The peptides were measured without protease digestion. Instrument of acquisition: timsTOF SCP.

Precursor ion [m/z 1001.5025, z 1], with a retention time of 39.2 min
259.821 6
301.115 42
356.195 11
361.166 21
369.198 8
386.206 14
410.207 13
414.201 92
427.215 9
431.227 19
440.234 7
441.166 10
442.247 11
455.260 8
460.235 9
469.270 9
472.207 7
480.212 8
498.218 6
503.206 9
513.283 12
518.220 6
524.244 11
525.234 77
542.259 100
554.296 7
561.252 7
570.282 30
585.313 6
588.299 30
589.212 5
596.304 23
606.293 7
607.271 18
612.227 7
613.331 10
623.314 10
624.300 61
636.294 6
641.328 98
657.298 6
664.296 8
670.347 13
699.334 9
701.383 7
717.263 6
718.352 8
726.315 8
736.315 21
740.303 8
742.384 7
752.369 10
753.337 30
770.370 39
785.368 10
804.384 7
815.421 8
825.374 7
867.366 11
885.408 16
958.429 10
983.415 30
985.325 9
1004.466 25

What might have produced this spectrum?
DANLQVENV, near certain

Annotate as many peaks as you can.
361.17 y3
460.24 y4
588.30 y5
701.38 y6
815.42 y7
301.12 b3
414.20 b4
542.26 b5
641.33 b6
770.37 b7
570.28 y5-H2O
524.24 b5-H2O
525.23 b5-NH3
623.31 b6-H2O
624.30 b6-NH3
752.37 b7-H2O
753.34 b7-NH3
386.21 a4
613.33 a6
742.38 a7
356.20 NLQ internal
455.26 NLQV internal

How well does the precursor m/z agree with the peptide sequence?
Calculation gives m/z 1001.4898, hence an error of +12.7 ppm.

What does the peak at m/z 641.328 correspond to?
That's b6 at m/z 641.328, in other words the first 6 residues (DANLQV), charge 1+.